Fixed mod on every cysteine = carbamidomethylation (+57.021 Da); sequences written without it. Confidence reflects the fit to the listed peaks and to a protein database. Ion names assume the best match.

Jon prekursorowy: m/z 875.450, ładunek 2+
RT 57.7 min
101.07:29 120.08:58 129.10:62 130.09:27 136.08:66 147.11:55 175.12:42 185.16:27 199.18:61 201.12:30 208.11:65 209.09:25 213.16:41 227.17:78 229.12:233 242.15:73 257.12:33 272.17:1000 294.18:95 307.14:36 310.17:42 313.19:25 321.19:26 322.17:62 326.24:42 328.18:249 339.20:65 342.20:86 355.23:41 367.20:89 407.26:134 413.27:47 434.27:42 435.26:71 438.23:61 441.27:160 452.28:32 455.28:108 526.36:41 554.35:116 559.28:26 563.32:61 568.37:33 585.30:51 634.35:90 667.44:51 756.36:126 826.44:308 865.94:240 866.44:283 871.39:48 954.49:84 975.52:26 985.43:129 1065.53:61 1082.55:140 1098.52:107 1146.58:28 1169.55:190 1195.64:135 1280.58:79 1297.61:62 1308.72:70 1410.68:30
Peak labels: 101.07 = Imm-Q; 120.08 = Imm-F; 129.10 = y1-H2O; 130.09 = y1-NH3; 136.08 = Imm-Y; 147.11 = y1; 209.09 = b2-H2O; 310.17 = y2; 313.19 = int LQA; 322.17 = b3-H2O; 355.23 = int LLQ; 367.20 = y3; 435.26 = b4-H2O; 438.23 = y4; 452.28 = int PLLQ; 563.32 = b5-H2O; 585.30 = y5; 634.35 = b6-H2O; 756.36 = y7; 871.39 = y8; 985.43 = y9; 1098.52 = y10; 1169.55 = y11; 1280.58 = y12-NH3; 1297.61 = y12; 1410.68 = y13
ID: EPLLQAINDGNFAGYK
Certainty: strong
Mods: none | Formula: C79H120N20O25 | Intensity explained: 28% | Bonds covered: 12 of 15 | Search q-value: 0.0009 | Neutral mass: 1748.885 Da | Order taken from the database: E1-L3, G10-N11

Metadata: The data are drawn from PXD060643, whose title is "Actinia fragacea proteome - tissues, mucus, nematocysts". The sample originates from Actinia fragacea. Sample details: extract: SDT buffer protein extract, trypsin digest. Proteins were cut into peptides with trypsin. Data acquired on Q Exactive HF.